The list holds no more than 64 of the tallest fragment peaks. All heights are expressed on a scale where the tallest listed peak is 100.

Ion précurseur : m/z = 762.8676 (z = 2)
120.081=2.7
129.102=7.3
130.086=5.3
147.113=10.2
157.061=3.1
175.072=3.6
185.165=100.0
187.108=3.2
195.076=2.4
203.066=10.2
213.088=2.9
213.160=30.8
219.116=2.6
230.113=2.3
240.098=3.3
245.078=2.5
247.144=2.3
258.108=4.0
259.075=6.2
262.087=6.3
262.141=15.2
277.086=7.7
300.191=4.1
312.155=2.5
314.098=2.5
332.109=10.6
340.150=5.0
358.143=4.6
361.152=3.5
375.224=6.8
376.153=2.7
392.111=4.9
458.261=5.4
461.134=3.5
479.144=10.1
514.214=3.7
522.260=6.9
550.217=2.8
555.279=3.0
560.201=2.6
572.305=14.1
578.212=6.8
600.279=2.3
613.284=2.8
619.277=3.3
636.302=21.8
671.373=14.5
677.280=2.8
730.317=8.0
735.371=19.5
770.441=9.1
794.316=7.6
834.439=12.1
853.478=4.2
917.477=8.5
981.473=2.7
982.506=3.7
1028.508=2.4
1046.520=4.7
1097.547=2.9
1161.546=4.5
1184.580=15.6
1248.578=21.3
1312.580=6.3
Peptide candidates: {"LVSDEM[+15.9949]VVNM[+15.9949]IDK": 0.99}
Modifications: oxidation on M6 and oxidation on M10
Theoretical neutral mass: 1523.7211 Da
Error: -0.3 ppm
Explained intensity: 79%
Backbone bonds with an ion: 10 of 12
From protein: Adenylate kinase (LOC118272363, A0A2H1WLV9)
Species: Spodoptera frugiperda
Neutral mass: 1523.721 Da
Order not shown by the fragments: L1-V2, D4-E5
What each peak is:
129.10 y1-H2O+
130.09 y1-NH3+
147.11 y1+
175.07 int SD-CO
185.17 a2+
187.11 int VS
203.07 int SD
213.16 b2+
245.08 int DE
259.08 int EM[+15.9949]-H2O
262.09 int NM[+15.9949]
262.14 y2+
277.09 int EM[+15.9949]
300.19 b3+
314.10 int SDE-H2O
332.11 int SDE
358.14 int EM[+15.9949]V-H2O
361.15 int VNM[+15.9949]
375.22 y3+
376.15 int EM[+15.9949]V
392.11 int DEM[+15.9949]
458.26 y4-CH4SO+
479.14 int SDEM[+15.9949]
522.26 y4+
572.31 y5-CH4SO+
619.28 y5-NH3+
636.30 y5+
671.37 y6-CH4SO+
735.37 y6+
770.44 y7-CH4SO+
834.44 y7+
917.48 y8-CH4SO+
981.47 y8+
1046.52 y9-CH4SO+
1161.55 y10-CH4SO+
1248.58 y11-CH4SO+
1312.58 y11+

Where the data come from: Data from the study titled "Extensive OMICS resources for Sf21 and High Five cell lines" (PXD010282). Organisms in this study: Spodoptera frugiperda and Trichoplusia ni. Conditions of this sample: strain: Sf21; material: cells; extract: tryptic peptides, high pH reversed-phase prefractionated; method: MaxQuant Andromeda peak list, HCD FTMS. Protease used: trypsin. Note that fragments of known charge are reported as if singly charged.